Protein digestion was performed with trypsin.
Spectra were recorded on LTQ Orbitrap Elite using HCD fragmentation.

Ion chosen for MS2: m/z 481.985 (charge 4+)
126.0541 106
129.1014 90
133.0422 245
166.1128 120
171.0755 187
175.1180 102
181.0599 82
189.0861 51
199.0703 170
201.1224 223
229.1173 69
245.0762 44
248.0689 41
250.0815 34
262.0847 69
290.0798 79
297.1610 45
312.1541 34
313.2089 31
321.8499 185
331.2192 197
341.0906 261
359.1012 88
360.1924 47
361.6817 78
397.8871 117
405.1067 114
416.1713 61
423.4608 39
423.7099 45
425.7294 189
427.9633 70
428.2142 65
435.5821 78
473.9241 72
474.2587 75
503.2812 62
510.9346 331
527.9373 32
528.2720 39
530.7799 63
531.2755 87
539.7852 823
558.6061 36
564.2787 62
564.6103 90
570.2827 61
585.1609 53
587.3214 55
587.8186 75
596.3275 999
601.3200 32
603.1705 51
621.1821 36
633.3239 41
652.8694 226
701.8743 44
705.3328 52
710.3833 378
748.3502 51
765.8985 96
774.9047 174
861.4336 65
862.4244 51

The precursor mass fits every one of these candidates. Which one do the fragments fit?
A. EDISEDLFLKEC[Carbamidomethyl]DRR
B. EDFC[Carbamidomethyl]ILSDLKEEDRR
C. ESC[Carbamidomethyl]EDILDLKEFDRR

Option C, ESC[Carbamidomethyl]EDILDLKEFDRR. Ion matches (b and y): 4 for A, 5 for B and 18 for C.

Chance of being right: 99%
Ion assignments: y1 at 175.1180, y2 at 331.2192, y2²⁺ at 166.1128, y4²⁺ at 297.1610, y5²⁺ at 361.6817, y6²⁺ at 425.7294, y7³⁺ at 321.8499, y8²⁺ at 539.7852, y8³⁺ at 360.1924, y9²⁺ at 596.3275, y9³⁺ at 397.8871, y10²⁺ at 652.8694, y10³⁺ at 435.5821, y11²⁺ at 710.3833, y11³⁺ at 473.9241, y12²⁺ at 774.9047, y13³⁺ at 570.2827, y13⁴⁺ at 427.9633, b5 at 621.1821, y2-H2O at 313.2089, y5-NH3 at 705.3328, y8-H2O²⁺ at 530.7799, y8-NH3²⁺ at 531.2755, y9-H2O²⁺ at 587.3214, y9-NH3²⁺ at 587.8186, y11-NH3²⁺ at 701.8743, y12-H2O²⁺ at 765.8985, b2-H2O at 199.0703, b3-H2O at 359.1012, b5-H2O at 603.1705, a2 at 189.0861, internal-DI-CO at 201.1224, internal-DI at 229.1173, internal-ED at 245.0762, internal-SC[Carbamidomethyl] at 248.0689, internal-C[Carbamidomethyl]E-CO at 262.0847, internal-C[Carbamidomethyl]E at 290.0798, internal-C[Carbamidomethyl]ED at 405.1067, immonium C(cam) at 133.0422, y13⁴⁺ isotope at 428.2142, y11³⁺ isotope at 474.2587